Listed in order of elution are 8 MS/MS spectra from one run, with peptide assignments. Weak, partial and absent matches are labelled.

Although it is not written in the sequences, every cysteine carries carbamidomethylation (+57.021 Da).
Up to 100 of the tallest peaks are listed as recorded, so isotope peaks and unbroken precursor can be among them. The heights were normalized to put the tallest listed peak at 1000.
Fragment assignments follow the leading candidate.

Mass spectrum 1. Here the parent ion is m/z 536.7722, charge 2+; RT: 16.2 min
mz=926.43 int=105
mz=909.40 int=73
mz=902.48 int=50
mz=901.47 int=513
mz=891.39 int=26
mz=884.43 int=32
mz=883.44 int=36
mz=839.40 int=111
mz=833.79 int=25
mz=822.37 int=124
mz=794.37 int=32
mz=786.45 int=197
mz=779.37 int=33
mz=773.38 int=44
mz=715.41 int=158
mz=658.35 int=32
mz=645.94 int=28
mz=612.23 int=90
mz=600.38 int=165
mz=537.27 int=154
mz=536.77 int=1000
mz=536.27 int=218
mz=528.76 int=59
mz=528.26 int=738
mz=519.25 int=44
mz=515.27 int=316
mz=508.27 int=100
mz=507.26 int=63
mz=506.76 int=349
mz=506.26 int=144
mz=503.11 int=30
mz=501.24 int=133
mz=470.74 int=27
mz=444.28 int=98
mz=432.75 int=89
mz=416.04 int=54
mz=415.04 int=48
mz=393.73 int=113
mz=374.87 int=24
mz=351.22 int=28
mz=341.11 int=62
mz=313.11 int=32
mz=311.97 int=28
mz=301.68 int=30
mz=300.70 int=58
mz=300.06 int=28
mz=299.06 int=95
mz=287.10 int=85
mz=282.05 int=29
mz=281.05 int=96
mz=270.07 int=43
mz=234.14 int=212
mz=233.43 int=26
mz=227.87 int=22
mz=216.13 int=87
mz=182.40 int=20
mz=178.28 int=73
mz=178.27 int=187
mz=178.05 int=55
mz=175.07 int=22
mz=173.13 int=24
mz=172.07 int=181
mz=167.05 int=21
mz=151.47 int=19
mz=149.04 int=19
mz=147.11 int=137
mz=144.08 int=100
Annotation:
- 144.08: a1
- 147.11: y1
- 172.07: b1
- 216.13: y2-H2O
- 234.14: y2
- 270.07: b2-NH3
- 287.10: b2
- 300.70: y5^2+
- 341.11: b3-NH3
- 393.73: y7^2+
- 444.28: y4
- 528.26: precursor-NH3^2+
- 528.76: precursor-NH3^2+ isotope
- 536.77: precursor^2+
- 537.27: precursor^2+ isotope
- 600.38: y5
- 612.23: b5-NH3
- 715.41: y6
- 786.45: y7
- 822.37: b7-NH3
- 839.40: b7
- 901.47: y8
- 902.48: y8 isotope
- 909.40: b8-NH3
- 926.43: b8
Candidate sequences:
1. (carb)-QDADRPLSK [more likely than not, 65%]

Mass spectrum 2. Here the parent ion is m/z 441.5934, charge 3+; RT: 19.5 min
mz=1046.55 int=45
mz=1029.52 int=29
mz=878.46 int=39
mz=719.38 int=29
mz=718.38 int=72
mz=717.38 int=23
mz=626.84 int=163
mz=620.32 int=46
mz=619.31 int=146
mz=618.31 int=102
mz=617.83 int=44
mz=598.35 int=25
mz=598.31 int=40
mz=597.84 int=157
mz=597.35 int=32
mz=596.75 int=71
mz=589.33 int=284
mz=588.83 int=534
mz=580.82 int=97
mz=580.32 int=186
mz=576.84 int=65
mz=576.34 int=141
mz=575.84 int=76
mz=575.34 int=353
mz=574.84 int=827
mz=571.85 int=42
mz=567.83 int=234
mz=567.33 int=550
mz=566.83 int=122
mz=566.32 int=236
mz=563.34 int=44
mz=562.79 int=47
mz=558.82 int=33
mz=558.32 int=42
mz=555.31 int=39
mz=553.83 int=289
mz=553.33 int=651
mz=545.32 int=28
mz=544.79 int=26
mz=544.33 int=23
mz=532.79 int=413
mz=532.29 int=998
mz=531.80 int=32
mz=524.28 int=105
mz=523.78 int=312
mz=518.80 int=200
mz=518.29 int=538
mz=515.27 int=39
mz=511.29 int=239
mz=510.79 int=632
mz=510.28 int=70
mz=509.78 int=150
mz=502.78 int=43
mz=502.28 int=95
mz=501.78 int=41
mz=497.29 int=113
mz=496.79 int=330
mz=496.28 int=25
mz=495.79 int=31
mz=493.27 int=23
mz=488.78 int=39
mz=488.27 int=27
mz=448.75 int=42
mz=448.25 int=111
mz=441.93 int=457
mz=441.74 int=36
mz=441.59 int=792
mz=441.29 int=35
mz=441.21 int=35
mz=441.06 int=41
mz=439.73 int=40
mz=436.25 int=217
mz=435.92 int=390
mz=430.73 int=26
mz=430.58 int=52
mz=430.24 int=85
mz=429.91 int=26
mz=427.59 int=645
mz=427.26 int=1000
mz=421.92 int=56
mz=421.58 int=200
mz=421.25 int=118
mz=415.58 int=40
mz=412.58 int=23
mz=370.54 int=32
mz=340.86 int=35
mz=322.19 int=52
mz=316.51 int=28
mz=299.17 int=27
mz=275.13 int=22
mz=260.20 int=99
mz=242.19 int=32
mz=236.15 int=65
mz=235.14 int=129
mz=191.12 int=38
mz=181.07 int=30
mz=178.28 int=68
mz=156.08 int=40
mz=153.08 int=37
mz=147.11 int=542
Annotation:
- 147.11: y1
- 153.08: a1
- 181.07: b1
- 242.19: y2-H2O
- 260.20: y2
- 435.92: precursor-NH3^3+
- 436.25: precursor-NH3^3+ isotope
- 439.73: b7-NH3^2+
- 441.59: precursor^3+
- 441.93: precursor^3+ isotope
- 448.25: b7^2+
- 448.75: b7^2+ isotope
- 523.78: b9-NH3^2+
- 524.28: b9-NH3^2+ isotope
- 532.29: b9^2+
- 532.79: b9^2+ isotope
- 563.34: y10-NH3^2+
- 571.85: y10^2+
- 580.32: b10-NH3^2+
- 580.82: b10-NH3^2+ isotope
- 588.83: b10^2+
- 589.33: b10^2+ isotope
- 878.46: b7-NH3
- 1046.55: b9-NH3
Candidate sequences:
1. (carb)-HTRLRTSPALK [more likely than not, 80%]

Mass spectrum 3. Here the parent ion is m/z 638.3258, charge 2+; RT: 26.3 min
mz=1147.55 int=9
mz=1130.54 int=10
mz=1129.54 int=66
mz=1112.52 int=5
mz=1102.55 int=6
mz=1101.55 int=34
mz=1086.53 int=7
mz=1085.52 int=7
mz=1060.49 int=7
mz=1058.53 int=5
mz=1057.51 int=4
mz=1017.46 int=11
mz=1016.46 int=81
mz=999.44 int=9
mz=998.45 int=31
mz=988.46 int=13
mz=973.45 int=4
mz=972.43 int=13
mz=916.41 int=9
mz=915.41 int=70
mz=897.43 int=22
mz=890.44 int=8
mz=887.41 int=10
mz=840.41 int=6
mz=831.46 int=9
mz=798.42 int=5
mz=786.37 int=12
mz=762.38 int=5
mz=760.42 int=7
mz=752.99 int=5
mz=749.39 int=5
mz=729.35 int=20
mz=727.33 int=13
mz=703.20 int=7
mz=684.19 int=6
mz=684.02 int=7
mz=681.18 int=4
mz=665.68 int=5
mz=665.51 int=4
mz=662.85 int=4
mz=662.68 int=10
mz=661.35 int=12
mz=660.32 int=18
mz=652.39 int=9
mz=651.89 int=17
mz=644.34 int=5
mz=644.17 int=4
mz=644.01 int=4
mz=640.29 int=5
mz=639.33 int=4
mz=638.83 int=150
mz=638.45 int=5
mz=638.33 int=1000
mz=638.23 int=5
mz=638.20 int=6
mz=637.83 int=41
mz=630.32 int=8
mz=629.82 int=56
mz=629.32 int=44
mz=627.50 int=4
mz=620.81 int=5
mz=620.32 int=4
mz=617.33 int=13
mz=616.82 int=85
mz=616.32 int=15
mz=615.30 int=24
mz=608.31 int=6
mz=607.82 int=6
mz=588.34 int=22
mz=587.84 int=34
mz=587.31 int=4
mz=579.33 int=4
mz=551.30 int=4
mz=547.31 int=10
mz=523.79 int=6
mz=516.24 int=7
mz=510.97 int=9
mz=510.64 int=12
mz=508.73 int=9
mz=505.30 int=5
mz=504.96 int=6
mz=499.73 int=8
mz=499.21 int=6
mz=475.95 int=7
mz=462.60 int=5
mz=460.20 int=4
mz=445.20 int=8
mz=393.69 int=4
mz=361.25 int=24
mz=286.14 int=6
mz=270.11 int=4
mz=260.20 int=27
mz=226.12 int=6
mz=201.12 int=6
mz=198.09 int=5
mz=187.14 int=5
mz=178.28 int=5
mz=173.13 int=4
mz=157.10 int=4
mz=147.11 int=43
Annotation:
- 147.11: y1
- 260.20: y2
- 361.25: y3
- 393.69: b7^2+
- 445.20: b3
- 499.21: b4-NH3
- 499.73: b9-H2O^2+
- 508.73: b9^2+
- 516.24: b4
- 547.31: y5
- 551.30: y10^2+
- 587.31: a5
- 615.30: b5
- 629.32: precursor-H2O^2+
- 629.82: precursor-NH3^2+
- 630.32: precursor-NH3^2+ isotope
- 638.33: precursor^2+
- 638.83: precursor^2+ isotope
- 639.33: precursor^2+ 2nd isotope
- 661.35: y6
- 729.35: b6
- 760.42: y7
- 786.37: b7
- 831.46: y8
- 887.41: a8
- 915.41: b8
- 916.41: b8 isotope
- 988.46: a9
- 998.45: b9-H2O
- 1016.46: b9
- 1017.46: b9 isotope
- 1101.55: a10
- 1102.55: a10 isotope
- 1112.52: b10-NH3
- 1129.54: b10
- 1130.54: b10 isotope
Candidate sequences:
1. (carb)-MNRAVNGETLK [highly likely, 90%]
Explained intensity: 76%; Taxon: Homo sapiens

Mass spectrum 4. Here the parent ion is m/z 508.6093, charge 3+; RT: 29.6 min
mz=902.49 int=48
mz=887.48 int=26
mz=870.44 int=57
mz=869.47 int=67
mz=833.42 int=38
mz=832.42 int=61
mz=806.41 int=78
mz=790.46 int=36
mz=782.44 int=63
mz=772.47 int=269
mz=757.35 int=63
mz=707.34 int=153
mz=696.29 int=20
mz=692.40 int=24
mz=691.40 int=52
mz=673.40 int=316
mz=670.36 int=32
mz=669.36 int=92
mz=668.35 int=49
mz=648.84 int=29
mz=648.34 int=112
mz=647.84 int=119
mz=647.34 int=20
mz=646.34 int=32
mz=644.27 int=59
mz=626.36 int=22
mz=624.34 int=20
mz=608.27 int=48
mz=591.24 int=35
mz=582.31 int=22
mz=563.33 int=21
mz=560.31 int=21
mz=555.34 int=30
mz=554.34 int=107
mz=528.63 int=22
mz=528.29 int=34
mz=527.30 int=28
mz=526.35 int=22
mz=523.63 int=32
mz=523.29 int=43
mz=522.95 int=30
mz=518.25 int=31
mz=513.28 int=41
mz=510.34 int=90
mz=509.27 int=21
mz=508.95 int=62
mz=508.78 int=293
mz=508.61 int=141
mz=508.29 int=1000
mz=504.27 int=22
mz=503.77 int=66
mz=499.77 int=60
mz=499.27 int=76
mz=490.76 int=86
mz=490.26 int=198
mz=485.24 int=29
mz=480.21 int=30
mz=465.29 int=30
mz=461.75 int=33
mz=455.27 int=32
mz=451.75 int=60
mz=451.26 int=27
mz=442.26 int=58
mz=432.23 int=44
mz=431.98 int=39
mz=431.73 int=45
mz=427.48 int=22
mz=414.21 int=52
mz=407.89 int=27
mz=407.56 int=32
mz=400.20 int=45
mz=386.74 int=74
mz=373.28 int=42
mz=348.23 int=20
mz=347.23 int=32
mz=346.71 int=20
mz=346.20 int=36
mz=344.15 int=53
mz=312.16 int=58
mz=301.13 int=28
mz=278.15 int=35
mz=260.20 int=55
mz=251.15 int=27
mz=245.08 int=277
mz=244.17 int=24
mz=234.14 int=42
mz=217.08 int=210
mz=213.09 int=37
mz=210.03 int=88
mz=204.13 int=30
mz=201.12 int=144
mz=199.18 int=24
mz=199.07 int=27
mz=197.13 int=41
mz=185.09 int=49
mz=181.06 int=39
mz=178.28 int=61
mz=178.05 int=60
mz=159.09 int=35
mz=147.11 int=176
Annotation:
- 147.11: y1
- 159.09: imm. W
- 346.20: b6^2+
- 346.71: b6^2+ isotope
- 455.27: b4
- 485.24: y7^2+
- 503.77: b8^2+
- 504.27: b8^2+ isotope
- 526.35: a5
- 554.34: b5
- 555.34: b5 isotope
- 560.31: b9^2+
- 582.31: y9-H2O^2+
- 624.34: b10^2+
- 646.34: y5
- 647.34: y5 isotope
- 691.40: b6
- 692.40: b6 isotope
- 832.42: y6
- 833.42: y6 isotope
Candidate sequences:
1. NRALVHWELQEK with an M+1 precursor [highly likely, 90%]
Explained intensity: 12%

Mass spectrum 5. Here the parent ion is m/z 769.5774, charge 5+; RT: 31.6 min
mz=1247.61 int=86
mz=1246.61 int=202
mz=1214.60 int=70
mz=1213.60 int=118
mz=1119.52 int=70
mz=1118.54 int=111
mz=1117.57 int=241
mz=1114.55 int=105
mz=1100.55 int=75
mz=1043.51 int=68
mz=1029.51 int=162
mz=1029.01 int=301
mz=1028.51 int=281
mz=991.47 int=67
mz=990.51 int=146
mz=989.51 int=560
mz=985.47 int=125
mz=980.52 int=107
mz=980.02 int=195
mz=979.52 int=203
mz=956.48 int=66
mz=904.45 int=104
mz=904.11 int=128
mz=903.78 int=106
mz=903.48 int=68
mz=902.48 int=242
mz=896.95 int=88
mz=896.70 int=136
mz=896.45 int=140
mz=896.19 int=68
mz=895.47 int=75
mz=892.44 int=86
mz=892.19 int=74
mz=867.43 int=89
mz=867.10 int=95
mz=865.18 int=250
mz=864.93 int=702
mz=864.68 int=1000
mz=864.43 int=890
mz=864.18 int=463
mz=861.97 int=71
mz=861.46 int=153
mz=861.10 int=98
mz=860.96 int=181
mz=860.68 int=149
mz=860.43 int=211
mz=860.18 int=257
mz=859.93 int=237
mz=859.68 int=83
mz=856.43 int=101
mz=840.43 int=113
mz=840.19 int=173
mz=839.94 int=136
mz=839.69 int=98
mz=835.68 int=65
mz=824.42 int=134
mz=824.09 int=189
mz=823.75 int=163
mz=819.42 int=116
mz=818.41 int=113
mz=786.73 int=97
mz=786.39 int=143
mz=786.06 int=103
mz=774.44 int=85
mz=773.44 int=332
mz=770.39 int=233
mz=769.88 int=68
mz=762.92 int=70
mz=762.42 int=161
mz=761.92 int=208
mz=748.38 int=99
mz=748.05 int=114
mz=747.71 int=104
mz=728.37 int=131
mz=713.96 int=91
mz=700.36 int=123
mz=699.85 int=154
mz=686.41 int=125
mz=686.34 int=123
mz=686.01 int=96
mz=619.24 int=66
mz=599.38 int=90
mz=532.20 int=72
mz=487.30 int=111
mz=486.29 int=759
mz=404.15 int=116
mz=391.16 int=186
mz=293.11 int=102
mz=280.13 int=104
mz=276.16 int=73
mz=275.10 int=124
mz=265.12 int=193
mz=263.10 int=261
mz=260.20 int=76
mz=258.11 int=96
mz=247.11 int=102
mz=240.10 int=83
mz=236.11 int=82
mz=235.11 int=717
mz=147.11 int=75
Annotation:
- 147.11: y1
- 235.11: a2
- 236.11: a2 isotope
- 263.10: b2
- 276.16: y2
- 391.16: b3
- 686.01: y19^3+
- 686.34: y19^3+ isotope
- 747.71: y21^3+
- 748.05: y21^3+ isotope
- 748.38: y21^3+ 2nd isotope
- 761.92: y14^2+
- 762.42: y14^2+ isotope
- 762.92: y14^2+ 2nd isotope
- 786.06: y22^3+
- 786.39: y22^3+ isotope
- 786.73: y22^3+ 2nd isotope
- 819.42: y7
- 823.75: y23^3+
- 824.09: y23^3+ isotope
- 824.42: y23^3+ 2nd isotope
- 860.96: y16^2+
- 861.46: y16^2+ isotope
- 895.47: y17-H3PO4^2+
- 956.48: y8
- 979.52: y19-H3PO4^2+
- 980.02: y19-H3PO4^2+ isotope
- 980.52: y19-H3PO4^2+ 2nd isotope
- 1028.51: y19^2+
- 1029.01: y19^2+ isotope
- 1029.51: y19^2+ 2nd isotope
- 1043.51: y9
- 1114.55: y10
Candidate sequences:
1. DFQPSRSTAQQELDGKPAS(ph)PTPVIVASHTANKEEK [highly likely, 95%]
Explained intensity: 30%; Taxon: Homo sapiens

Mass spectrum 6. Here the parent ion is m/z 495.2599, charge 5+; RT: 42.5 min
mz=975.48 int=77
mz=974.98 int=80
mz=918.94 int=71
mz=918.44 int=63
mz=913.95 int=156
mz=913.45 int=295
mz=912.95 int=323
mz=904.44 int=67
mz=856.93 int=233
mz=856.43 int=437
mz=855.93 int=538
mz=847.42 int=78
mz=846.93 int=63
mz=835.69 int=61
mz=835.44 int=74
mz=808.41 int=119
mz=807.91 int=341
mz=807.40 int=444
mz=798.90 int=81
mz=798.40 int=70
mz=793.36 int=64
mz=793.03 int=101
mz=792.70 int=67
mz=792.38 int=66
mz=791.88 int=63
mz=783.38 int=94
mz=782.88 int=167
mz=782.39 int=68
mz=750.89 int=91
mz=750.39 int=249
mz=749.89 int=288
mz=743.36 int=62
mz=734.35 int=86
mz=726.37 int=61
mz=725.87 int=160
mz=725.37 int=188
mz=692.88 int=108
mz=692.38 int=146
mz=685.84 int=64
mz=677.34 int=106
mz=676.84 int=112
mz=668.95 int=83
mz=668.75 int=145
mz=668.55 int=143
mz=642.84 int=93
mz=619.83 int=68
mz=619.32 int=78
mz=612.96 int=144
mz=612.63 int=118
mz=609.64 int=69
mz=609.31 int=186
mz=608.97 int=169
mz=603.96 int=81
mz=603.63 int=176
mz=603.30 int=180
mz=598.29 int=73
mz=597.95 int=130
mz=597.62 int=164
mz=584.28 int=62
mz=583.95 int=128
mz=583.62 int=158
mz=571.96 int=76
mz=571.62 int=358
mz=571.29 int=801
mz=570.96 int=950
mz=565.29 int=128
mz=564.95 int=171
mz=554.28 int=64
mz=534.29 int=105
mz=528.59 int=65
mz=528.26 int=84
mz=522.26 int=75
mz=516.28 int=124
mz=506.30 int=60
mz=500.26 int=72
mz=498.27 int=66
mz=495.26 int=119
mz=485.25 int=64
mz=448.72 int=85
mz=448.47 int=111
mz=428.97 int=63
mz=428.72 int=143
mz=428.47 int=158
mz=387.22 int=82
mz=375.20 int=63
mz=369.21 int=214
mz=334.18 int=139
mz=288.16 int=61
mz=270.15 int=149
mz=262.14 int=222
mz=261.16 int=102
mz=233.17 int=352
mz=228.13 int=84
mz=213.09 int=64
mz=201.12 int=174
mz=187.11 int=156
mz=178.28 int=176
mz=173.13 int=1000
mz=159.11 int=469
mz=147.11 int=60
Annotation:
- 147.11: y1
- 159.11: internal-SV-CO
- 173.13: a2
- 187.11: internal-SV
- 201.12: b2
- 213.09: internal-PD
- 228.13: internal-IN
- 233.17: internal-FI-CO
- 261.16: internal-FI
- 262.14: y2
- 270.15: b3-H2O
- 288.16: b3
- 334.18: internal-SVF
- 369.21: b4-H2O
- 375.20: internal-FIN
- 387.22: b4
- 500.26: y12^3+
- 506.30: a5
- 516.28: b5-H2O
- 534.29: b5
- 570.96: y14^3+
- 571.29: y14^3+ isotope
- 571.62: y14^3+ 2nd isotope
- 571.96: y14^3+ 3rd isotope
- 608.97: y15^3+
- 609.31: y15^3+ isotope
- 609.64: y15^3+ 2nd isotope
- 642.84: y10^2+
- 692.38: y11^2+
- 692.88: y11^2+ isotope
- 749.89: y12^2+
- 750.39: y12^2+ isotope
- 750.89: y12^2+ 2nd isotope
- 798.40: y13-H2O^2+
- 798.90: y13-NH3^2+
- 807.40: y13^2+
- 807.91: y13^2+ isotope
- 808.41: y13^2+ 2nd isotope
- 846.93: y14-H2O^2+
- 847.42: y14-NH3^2+
- 855.93: y14^2+
- 856.43: y14^2+ isotope
- 856.93: y14^2+ 2nd isotope
- 904.44: y15-NH3^2+
- 912.95: y15^2+
- 913.45: y15^2+ isotope
- 913.95: y15^2+ 2nd isotope
Candidate sequences:
1. SISVFINPDDVTRPHFRIDDK with an M+1 precursor [almost certain, 99%]
Explained intensity: 66%

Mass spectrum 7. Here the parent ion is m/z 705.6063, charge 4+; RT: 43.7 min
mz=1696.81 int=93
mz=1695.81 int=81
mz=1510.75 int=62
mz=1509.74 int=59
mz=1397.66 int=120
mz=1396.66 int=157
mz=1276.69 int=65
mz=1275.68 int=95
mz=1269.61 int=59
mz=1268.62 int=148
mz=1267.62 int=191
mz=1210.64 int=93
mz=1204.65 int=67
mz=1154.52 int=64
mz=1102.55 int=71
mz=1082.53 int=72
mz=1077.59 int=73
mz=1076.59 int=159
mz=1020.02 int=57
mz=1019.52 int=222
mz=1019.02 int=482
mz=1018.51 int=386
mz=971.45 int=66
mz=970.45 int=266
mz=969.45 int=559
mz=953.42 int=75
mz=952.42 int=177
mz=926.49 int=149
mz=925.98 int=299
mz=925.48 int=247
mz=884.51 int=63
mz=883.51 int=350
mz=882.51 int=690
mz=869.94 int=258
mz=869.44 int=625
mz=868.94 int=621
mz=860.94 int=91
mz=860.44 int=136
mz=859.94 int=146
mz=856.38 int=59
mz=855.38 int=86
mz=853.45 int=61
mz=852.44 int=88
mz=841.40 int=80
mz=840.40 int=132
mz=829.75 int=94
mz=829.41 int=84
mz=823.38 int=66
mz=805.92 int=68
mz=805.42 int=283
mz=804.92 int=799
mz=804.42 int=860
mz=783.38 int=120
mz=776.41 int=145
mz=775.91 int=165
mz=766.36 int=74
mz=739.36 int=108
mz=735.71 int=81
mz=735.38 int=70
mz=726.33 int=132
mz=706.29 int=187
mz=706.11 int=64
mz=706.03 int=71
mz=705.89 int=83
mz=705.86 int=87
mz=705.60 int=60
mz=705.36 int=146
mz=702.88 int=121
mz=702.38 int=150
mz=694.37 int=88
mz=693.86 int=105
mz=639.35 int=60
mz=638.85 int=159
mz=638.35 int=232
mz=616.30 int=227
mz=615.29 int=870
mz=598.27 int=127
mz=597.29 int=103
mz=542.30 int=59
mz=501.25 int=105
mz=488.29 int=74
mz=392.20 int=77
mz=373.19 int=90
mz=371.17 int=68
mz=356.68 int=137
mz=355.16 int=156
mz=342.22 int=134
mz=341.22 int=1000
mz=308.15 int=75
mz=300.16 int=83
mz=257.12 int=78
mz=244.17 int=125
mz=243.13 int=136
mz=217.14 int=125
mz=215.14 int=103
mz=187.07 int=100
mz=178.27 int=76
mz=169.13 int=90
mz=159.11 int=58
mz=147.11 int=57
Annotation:
- 147.11: y1
- 187.07: internal-GE
- 215.14: internal-EL-CO
- 217.14: a2
- 243.13: internal-EL
- 244.17: y2
- 257.12: internal-QQ
- 300.16: internal-GEL
- 341.22: y3
- 342.22: y3 isotope
- 355.16: internal-PAGE
- 371.17: internal-QQN
- 373.19: b3
- 488.29: y4
- 501.25: b4
- 542.30: internal-PPSLF
- 597.29: b5-H2O
- 598.27: b5-NH3
- 615.29: b5
- 616.30: b5 isotope
- 638.35: y12^2+
- 638.85: y12^2+ isotope
- 639.35: internal-PPSLFP
- 693.86: y13-NH3^2+
- 694.37: y13-NH3^2+ isotope
- 702.38: y13^2+
- 702.88: y13^2+ isotope
- 705.36: precursor^4+
- 735.38: y21^3+
- 735.71: y21^3+ isotope
- 766.36: b7-NH3
- 775.91: y14^2+
- 776.41: y14^2+ isotope
- 783.38: b7
- 804.42: y15^2+
- 804.92: y15^2+ isotope
- 805.42: y15^2+ 2nd isotope
- 805.92: y15^2+ 3rd isotope
- 823.38: b8-NH3
- 840.40: b8
- 841.40: b8 isotope
- 859.94: y16-H2O^2+
- 860.44: y16-H2O^2+ isotope
- 860.94: y16-H2O^2+ 2nd isotope
- 868.94: y16^2+
- 869.44: y16^2+ isotope
- 869.94: y16^2+ 2nd isotope
- 882.51: y8
- 883.51: y8 isotope
- 884.51: y8 2nd isotope
- 925.48: y17^2+
- 925.98: y17^2+ isotope
- 926.49: y17^2+ 2nd isotope
- 952.42: b9-NH3
- 953.42: b9-NH3 isotope
- 969.45: b9
- 970.45: b9 isotope
- 971.45: b9 2nd isotope
- 1018.51: y19^2+
- 1019.02: y19^2+ isotope
- 1019.52: y19^2+ 2nd isotope
- 1020.02: y19^2+ 3rd isotope
- 1076.59: y10
- 1077.59: y10 isotope
- 1082.53: b10
- 1204.65: y11
- 1275.68: y12
- 1276.69: y12 isotope
Candidate sequences:
1. LMQQNPAGELEGFQAQGHPPSLFPPK with an M+1 precursor [almost certain, 99%]
Explained intensity: 83%; Taxon: Homo sapiens

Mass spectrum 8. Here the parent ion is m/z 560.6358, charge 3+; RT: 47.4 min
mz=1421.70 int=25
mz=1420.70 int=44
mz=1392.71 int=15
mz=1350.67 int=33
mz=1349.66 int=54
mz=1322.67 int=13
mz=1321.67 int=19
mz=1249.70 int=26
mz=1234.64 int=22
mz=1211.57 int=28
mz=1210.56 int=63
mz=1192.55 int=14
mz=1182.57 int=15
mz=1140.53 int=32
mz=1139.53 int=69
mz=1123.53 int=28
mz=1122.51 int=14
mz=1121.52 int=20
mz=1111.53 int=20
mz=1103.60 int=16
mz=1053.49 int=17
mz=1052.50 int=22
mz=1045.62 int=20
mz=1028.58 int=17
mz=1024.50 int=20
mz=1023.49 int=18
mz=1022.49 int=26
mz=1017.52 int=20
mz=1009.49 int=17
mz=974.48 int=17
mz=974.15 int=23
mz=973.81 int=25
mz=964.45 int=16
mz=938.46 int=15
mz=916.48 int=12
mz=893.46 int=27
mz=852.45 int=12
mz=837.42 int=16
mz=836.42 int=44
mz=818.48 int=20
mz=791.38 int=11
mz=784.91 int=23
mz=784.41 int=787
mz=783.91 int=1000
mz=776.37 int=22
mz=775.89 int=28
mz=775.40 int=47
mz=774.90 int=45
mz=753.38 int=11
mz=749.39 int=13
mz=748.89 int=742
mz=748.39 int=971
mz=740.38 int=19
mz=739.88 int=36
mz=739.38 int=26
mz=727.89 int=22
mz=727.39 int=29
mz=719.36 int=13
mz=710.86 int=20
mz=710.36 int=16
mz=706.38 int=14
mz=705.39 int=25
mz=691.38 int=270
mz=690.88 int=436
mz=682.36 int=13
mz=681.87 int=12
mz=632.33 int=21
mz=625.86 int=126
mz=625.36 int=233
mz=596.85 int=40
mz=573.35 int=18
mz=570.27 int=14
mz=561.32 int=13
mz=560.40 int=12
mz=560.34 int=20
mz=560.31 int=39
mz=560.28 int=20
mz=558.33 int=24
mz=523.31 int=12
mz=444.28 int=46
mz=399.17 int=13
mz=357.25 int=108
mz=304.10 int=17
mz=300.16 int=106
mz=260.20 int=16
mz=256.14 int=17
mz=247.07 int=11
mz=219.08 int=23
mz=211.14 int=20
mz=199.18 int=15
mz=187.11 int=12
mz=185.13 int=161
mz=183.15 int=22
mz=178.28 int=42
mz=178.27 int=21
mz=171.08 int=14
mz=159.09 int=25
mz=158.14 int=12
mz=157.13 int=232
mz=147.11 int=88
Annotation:
- 147.11: y1
- 157.13: a2
- 158.14: a2 isotope
- 183.15: internal-PL-CO
- 185.13: b2
- 211.14: internal-PL
- 219.08: internal-DM-CO
- 247.07: internal-DM
- 260.20: y2
- 300.16: b3
- 304.10: internal-DMG
- 357.25: y3
- 444.28: y4
- 523.31: y9^2+
- 558.33: y5
- 596.85: y10^2+
- 625.36: y11^2+
- 625.86: y11^2+ isotope
- 681.87: y12-H2O^2+
- 682.36: y12-NH3^2+
- 690.88: y12^2+
- 691.38: y12^2+ isotope
- 705.39: y6
- 710.86: b13^2+
- 739.38: y13-H2O^2+
- 739.88: y13-NH3^2+
- 740.38: y13-NH3^2+ isotope
- 748.39: y13^2+
- 748.89: y13^2+ isotope
- 749.39: y13^2+ 2nd isotope
- 774.90: y14-H2O^2+
- 775.40: y14-NH3^2+
- 783.91: y14^2+
- 784.41: y14^2+ isotope
- 784.91: y14^2+ 2nd isotope
- 818.48: y7
- 1028.58: y9-NH3
- 1045.62: y9
- 1249.70: y11
- 1392.71: a13
- 1420.70: b13
- 1421.70: b13 isotope
Candidate sequences:
1. IADMGFARLFNSPLK [almost certain, 99%]
Explained intensity: 82%

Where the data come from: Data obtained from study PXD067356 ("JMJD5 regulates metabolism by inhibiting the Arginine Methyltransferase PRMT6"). Organisms in this study: Homo sapiens and Mus musculus. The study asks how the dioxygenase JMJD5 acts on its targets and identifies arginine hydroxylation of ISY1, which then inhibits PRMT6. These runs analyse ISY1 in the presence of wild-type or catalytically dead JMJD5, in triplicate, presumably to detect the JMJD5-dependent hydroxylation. Sample conditions: genotype: JMJD5 wild type. The enzyme used for digestion was trypsin. The fragmentation method was HCD, and the measurements were made on Orbitrap Fusion Lumos.